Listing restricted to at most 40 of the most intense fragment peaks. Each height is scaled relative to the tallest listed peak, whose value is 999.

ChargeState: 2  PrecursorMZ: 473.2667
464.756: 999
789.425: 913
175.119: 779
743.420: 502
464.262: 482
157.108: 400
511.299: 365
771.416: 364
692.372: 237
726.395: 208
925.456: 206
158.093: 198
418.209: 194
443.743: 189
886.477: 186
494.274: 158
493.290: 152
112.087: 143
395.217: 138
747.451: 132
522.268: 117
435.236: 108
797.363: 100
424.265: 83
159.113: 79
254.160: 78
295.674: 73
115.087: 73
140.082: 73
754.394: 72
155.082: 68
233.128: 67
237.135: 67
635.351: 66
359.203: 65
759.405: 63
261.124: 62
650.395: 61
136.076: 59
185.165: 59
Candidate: RPGLSPYR
How sure: 0.99
Modified residues: none
Monoisotopic mass: 944.5192 Da
Error: -0.4 ppm
Explained intensity: 82%
Protein's organism: Homo sapiens
Precursor neutral mass: 944.519 Da
Stretches of unproven order: P6-Y7
Matched peaks: 112.087 -> imm(R-NH3), 136.076 -> imm(Y), 155.082 -> int. PG, 157.108 -> y1-H2O, 158.093 -> y1-NH3, 175.119 -> y1, 233.128 -> int. PY-CO, 237.135 -> b2-NH3, 254.160 -> b2, 261.124 -> int. PY, 295.674 -> b6-H2O++, 395.217 -> y7++, 418.209 -> y3-NH3, 424.265 -> b4, 435.236 -> y3, 464.262 -> precursor-H2O++, 464.756 -> precursor-NH3++, 493.290 -> b5-H2O, 494.274 -> b5-NH3, 511.299 -> b5, 522.268 -> y4, 635.351 -> y5, 692.372 -> y6, 743.420 -> a7, 754.394 -> b7-NH3, 771.416 -> b7, 789.425 -> y7

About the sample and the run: In terms of species, the sample is from Homo sapiens. Frag. method: HCD.